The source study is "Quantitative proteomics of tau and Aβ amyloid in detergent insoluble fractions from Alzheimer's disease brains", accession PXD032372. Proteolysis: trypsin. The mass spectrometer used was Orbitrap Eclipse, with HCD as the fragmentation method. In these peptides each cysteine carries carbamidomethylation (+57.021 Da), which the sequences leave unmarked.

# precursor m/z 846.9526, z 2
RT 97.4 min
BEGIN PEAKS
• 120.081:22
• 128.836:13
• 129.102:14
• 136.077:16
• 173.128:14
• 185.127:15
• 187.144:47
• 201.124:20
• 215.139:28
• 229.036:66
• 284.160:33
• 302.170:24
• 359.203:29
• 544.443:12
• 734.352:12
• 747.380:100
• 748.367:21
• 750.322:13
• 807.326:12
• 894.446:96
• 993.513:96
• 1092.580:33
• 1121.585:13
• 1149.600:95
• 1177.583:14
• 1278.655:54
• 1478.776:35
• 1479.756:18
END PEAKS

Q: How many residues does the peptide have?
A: It has 15 residues.

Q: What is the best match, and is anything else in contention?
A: TLSLEGVVFPYQPSR
Est. probability: 99%

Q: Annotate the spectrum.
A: 359.203 y3 +PSR | 747.380 y6 +PYQ | 894.446 y7 +F | 993.513 y8 +V | 1092.580 y9 +V | 1149.600 y10 +G | 1278.655 y11 +E | 215.139 b2 +TL | 302.170 b3 +S | 284.160 b3-H2O | 187.144 a2 | 173.128 internal-LS-CO | 201.124 internal-LS | 120.081 imm(F) | 136.077 imm(Y)

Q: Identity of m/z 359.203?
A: m/z 359.203 is y3: the last 3 residues (PSR), charge 1+.

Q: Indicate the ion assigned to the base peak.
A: Identity of m/z 747.380: y6 - the last 6 residues (PYQPSR), charge 1+.

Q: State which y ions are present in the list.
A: y3, y6, y7, y8, y9, y10 and y11.

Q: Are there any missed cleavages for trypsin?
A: No missed sites.